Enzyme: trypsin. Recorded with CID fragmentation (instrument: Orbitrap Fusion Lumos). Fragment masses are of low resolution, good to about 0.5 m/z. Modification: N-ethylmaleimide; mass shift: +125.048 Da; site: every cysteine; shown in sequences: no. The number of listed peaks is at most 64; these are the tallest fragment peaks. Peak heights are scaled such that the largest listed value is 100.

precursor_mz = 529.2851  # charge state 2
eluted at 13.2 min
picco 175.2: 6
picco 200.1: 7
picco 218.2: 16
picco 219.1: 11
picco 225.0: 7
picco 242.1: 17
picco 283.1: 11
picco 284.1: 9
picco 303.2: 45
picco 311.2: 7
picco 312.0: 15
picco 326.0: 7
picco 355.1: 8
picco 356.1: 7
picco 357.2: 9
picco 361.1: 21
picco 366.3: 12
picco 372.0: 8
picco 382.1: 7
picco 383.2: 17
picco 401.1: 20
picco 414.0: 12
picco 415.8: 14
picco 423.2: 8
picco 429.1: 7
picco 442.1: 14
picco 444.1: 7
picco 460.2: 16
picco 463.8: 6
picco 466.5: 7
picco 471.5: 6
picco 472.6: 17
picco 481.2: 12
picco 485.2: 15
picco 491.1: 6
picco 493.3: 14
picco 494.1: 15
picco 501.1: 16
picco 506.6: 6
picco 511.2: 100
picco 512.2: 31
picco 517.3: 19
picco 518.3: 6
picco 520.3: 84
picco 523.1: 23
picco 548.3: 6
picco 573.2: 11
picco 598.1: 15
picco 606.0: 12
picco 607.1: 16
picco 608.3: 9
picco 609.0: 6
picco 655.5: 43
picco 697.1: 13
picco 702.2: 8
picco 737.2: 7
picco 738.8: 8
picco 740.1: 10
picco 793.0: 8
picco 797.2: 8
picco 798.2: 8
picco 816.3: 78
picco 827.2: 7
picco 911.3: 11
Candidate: IQNEIVGER
Match probability: 99%
Modified residues: none
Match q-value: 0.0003
Observed mass: 1056.556 Da
Interpreted peaks: 175.2 y1; 361.1 y3; 460.2 y4; 573.2 y5; 702.2 y6; 816.3 y7; 472.6 y8^2; 242.1 b2; 485.2 b4; 598.1 b5; 442.1 y4-H2O; 225.0 b2-NH3; 737.2 b7-NH3; 520.3 precursor-H2O^2